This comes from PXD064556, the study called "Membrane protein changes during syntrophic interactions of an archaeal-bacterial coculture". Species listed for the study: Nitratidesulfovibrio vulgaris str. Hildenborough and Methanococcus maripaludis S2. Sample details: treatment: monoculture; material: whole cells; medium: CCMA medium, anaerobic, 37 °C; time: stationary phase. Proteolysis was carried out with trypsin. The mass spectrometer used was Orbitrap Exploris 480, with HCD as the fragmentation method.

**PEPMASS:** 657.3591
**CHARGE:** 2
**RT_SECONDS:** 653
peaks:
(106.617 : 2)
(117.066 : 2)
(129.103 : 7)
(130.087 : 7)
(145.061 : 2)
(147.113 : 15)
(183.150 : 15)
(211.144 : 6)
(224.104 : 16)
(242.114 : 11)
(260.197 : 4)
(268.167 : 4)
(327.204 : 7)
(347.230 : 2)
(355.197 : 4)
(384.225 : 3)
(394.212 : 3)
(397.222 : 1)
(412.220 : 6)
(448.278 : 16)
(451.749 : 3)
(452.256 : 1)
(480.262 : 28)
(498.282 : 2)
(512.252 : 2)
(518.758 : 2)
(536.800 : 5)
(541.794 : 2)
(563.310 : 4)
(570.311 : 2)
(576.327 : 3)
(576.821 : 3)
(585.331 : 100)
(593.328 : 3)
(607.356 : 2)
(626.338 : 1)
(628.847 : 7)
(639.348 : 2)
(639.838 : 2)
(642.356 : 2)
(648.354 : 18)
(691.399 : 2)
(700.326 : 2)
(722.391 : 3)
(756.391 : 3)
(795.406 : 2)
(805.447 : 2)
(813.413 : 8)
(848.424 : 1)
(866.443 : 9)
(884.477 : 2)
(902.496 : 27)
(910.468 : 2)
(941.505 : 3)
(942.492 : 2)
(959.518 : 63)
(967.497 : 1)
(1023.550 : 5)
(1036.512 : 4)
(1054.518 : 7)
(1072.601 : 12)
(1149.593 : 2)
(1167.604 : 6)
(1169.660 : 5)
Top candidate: GSPIGPNKDTSIK
Est. probability: 99%
Competing matches: none
Modified residues: none | Molecular formula: C56H96N16O20 | Theoretical neutral mass: 1312.6987 Da | Share of listed intensity explained: 90% | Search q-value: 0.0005 | Protein match: 5,10-methylenetetrahydromethanopterin reductase (mer, Q6M159) | Protein's organism: Methanococcus maripaludis | Precursor neutral mass: 1312.704 Da | Specificity: one end was not made by the enzyme
Fragment ions: 117.066 a2 | 129.103 y1-H2O | 130.087 y1-NH3 | 145.061 b2 | 147.113 y1 | 183.150 internal-PI-CO | 211.144 internal-PI | 224.104 b3-H2O | 242.114 b3 | 260.197 y2 | 268.167 internal-PIG | 327.204 a4 | 347.230 y3 | 355.197 b4 | 384.225 a5 | 394.212 b5-H2O | 397.222 internal-GPNK | 412.220 b5 | 448.278 y4 | 451.749 y8^2 | 480.262 y9^2 | 518.758 b11-H2O^2 | 536.800 y10^2 | 563.310 y5 | 576.327 y11-H2O^2 | 576.821 y11-NH3^2 | 585.331 y11^2 | 607.356 internal-PIGPNK | 628.847 y12^2 | 648.354 parent-H2O^2 | 691.399 y6 | 805.447 y7 | 848.424 b9-H2O | 866.443 b9 | 902.496 y8 | 941.505 y9-H2O | 942.492 y9-NH3 | 959.518 y9 | 1036.512 b11-H2O | 1054.518 b11 | 1072.601 y10 | 1149.593 b12-H2O | 1167.604 b12 | 1169.660 y11